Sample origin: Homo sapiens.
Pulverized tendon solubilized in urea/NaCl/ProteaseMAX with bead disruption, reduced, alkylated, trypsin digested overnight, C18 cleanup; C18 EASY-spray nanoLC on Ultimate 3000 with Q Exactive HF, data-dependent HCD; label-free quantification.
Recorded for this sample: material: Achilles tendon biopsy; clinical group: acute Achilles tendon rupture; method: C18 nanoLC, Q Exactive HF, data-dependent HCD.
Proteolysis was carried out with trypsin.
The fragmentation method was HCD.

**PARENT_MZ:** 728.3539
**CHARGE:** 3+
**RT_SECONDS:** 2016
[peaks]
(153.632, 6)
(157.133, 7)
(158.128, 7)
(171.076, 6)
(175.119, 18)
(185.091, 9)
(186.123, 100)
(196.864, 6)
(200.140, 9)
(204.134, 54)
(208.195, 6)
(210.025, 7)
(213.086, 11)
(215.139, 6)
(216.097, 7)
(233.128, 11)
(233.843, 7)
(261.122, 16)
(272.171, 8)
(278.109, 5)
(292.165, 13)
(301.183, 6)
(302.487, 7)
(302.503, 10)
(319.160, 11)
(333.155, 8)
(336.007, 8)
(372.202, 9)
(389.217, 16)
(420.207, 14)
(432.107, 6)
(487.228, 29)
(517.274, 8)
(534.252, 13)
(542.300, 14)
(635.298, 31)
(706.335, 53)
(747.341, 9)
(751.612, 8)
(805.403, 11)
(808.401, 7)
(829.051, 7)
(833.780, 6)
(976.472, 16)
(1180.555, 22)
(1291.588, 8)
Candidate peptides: {"[Carbamidomethyl]-KWDPYKQGFGNVATNTDGK": 0.75, "K[Carbamidomethyl]WDPYKQGFGNVATNTDGK": 0.15}
Positional isomers that this scan does not fully resolve.
Species: Homo sapiens
Fragment ions (best match): 158.13 -> a(1); 185.09 -> internal DP-CO; 186.12 -> b(1); 204.13 -> y(2); 213.09 -> internal DP; 216.10 -> internal TN; 233.13 -> internal PY-CO; 261.12 -> internal PY; 292.17 -> internal YK; 319.16 -> y(3); 333.16 -> internal QGF; 372.20 -> b(2); 389.22 -> internal PYK; 420.21 -> y(4); 487.23 -> b(3); 517.27 -> internal PYKQ; 534.25 -> y(5); 635.30 -> y(6); 706.34 -> y(7); 747.34 -> b(5); 805.40 -> y(8); 976.47 -> y(10); 1180.56 -> y(12); 1291.59 -> y(13)-NH3